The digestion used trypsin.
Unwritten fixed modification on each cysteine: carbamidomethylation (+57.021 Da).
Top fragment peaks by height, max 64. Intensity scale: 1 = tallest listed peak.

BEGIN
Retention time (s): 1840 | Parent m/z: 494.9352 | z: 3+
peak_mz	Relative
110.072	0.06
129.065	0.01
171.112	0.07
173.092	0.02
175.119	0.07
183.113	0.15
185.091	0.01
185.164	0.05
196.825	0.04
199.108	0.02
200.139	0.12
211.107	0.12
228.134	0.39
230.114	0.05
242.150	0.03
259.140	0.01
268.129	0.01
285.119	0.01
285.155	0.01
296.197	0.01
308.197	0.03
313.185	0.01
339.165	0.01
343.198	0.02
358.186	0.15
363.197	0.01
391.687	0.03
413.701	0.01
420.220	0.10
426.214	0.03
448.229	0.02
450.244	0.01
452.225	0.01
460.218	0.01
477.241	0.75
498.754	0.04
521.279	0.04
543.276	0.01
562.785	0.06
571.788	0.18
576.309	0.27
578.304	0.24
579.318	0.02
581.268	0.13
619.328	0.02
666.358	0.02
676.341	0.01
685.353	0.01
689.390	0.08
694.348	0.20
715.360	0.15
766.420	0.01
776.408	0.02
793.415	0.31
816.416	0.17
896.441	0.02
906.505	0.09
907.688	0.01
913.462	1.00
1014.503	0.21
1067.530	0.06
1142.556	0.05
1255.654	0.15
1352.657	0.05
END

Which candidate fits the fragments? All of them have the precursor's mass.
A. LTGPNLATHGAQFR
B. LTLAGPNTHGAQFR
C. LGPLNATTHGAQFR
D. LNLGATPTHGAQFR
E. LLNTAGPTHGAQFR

D, i.e. LNLGATPTHGAQFR.

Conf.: 90%
Explained peaks: 110.072 is immonium H, 129.065 is internal-GA, 171.112 is internal-LG, 173.092 is internal-AT, 175.119 is y1, 199.108 is internal-TP, 200.139 is a2, 211.107 is b2-NH3, 228.134 is b2, 230.114 is internal-GAT, 242.150 is internal-LGA, 285.155 is internal-NLG, 343.198 is internal-LGAT, 358.186 is y6(2+), 448.229 is y8-H2O(2+), 450.244 is y3, 498.754 is y9-H2O(2+), 521.279 is y4, 543.276 is y10(2+), 562.785 is y11-H2O(2+), 571.788 is y11(2+), 578.304 is y5, 619.328 is y12-H2O(2+), 676.341 is y13-H2O(2+), 685.353 is y13(2+), 715.360 is y6, 816.416 is y7, 896.441 is y8-NH3, 913.462 is y8, 1014.503 is y9, 1067.530 is y10-H2O, 1142.556 is y11, 1255.654 is y12, 1352.657 is y13-NH3
Another precursor seems to contribute: SQVHEIVLVGGSTR (3+, m/z 494.61): 363.197 is y3, 420.220 is y4, 452.225 is b4, 477.241 is y5, 576.309 is y6, 581.268 is b5, 689.390 is y7, 694.348 is b6, 793.415 is b7, 906.505 is b8